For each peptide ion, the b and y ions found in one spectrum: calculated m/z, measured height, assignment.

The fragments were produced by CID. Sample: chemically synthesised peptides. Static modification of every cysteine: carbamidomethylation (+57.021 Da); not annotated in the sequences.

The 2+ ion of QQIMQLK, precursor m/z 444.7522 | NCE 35
mz=760.439 int=2 = y6
mz=742.392 int=3 = b6
mz=632.380 int=43 = y5
mz=629.308 int=1 = b5
mz=519.296 int=100 = y4
mz=501.249 int=2 = b4
mz=388.255 int=67 = y3
mz=380.723 int=1 = y6²⁺
mz=370.208 int=5 = b3
mz=316.694 int=5 = y5²⁺
mz=260.197 int=35 = y2
mz=260.152 int=35 = y4²⁺
mz=257.124 int=5 = b2
mz=147.113 int=7 = y1

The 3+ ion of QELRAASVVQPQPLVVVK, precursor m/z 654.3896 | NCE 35
mz=1517.844 int=1 = b14
mz=1205.762 int=1 = y11
mz=1106.693 int=3 = y10
mz=1082.595 int=33 = b10
mz=1007.625 int=9 = y9
mz=954.537 int=17 = b9
mz=879.566 int=100 = y8
mz=858.494 int=10 = b16²⁺
mz=855.468 int=16 = b8
mz=852.530 int=3 = y16²⁺
mz=808.960 int=13 = b15²⁺
mz=782.513 int=4 = y7
mz=759.425 int=4 = b14²⁺
mz=756.400 int=1 = b7
mz=717.938 int=25 = y14²⁺
mz=669.368 int=6 = b6
mz=654.455 int=1 = y6
mz=654.357 int=1 = b12²⁺
mz=603.384 int=4 = y11²⁺
mz=598.331 int=6 = b5
mz=590.328 int=9 = b11²⁺
mz=557.402 int=1 = y5
mz=553.850 int=6 = y10²⁺
mz=541.801 int=55 = b10²⁺
mz=504.316 int=3 = y9²⁺
mz=477.772 int=24 = b9²⁺
mz=444.318 int=4 = y4
mz=440.287 int=71 = y8²⁺
mz=428.238 int=10 = b8²⁺
mz=371.193 int=1 = b3
mz=345.250 int=9 = y3
mz=335.188 int=1 = b6²⁺
mz=327.731 int=1 = y6²⁺
mz=264.150 int=1 = b4²⁺
mz=258.108 int=1 = b2
mz=246.181 int=1 = y2

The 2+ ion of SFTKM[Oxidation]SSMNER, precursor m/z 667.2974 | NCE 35
mz=1159.476 int=4 = b10
mz=1099.487 int=13 = y9
mz=1030.433 int=1 = b9
mz=998.439 int=13 = y8
mz=916.390 int=3 = b8
mz=870.344 int=100 = y7
mz=785.350 int=3 = b7
mz=723.309 int=64 = y6
mz=698.318 int=8 = b6
mz=636.277 int=51 = y5
mz=623.781 int=30 = y10²⁺
mz=611.286 int=14 = b5
mz=580.242 int=2 = b10²⁺
mz=550.247 int=71 = y9²⁺
mz=549.245 int=11 = y4
mz=515.720 int=6 = b9²⁺
mz=499.723 int=26 = y8²⁺
mz=464.250 int=8 = b4
mz=418.204 int=12 = y3
mz=393.179 int=1 = b7²⁺
mz=362.158 int=1 = y6²⁺
mz=336.155 int=12 = b3
mz=304.162 int=4 = y2
mz=235.108 int=4 = b2

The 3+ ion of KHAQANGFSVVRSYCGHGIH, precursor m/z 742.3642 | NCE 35
mz=1575.749 int=1 = y14
mz=1518.727 int=1 = y13
mz=1371.659 int=1 = y12
mz=1295.697 int=1 = b12
mz=1284.627 int=2 = y11
mz=1185.558 int=1 = y10
mz=1139.596 int=1 = b11
mz=1086.490 int=3 = y9
mz=1048.995 int=25 = y19²⁺
mz=1040.527 int=9 = b10
mz=1035.508 int=95 = b19²⁺
mz=980.466 int=100 = y18²⁺
mz=950.455 int=18 = b17²⁺
mz=944.947 int=35 = y17²⁺
mz=941.459 int=6 = b9
mz=930.389 int=5 = y8
mz=881.926 int=8 = b16²⁺
mz=880.918 int=22 = y16²⁺
mz=854.427 int=3 = b8
mz=853.415 int=4 = b15²⁺
mz=845.399 int=11 = y15²⁺
mz=843.357 int=3 = y7
mz=788.378 int=4 = y14²⁺
mz=773.400 int=2 = b14²⁺
mz=707.358 int=3 = b7
mz=686.333 int=7 = y12²⁺
mz=680.293 int=5 = y6
mz=650.337 int=3 = b6
mz=648.352 int=11 = b12²⁺
mz=642.817 int=2 = y11²⁺
mz=593.283 int=1 = y10²⁺
mz=570.301 int=4 = b11²⁺
mz=543.749 int=4 = y9²⁺
mz=536.294 int=4 = b5
mz=520.767 int=1 = b10²⁺
mz=520.263 int=2 = y5
mz=471.233 int=1 = b9²⁺
mz=465.257 int=2 = b4
mz=463.241 int=1 = y4
mz=422.182 int=1 = y7²⁺
mz=354.183 int=1 = b7²⁺
mz=340.650 int=1 = y6²⁺
mz=337.198 int=3 = b3
mz=326.182 int=3 = y3
mz=269.161 int=1 = y2
mz=266.161 int=2 = b2
mz=232.124 int=1 = y4²⁺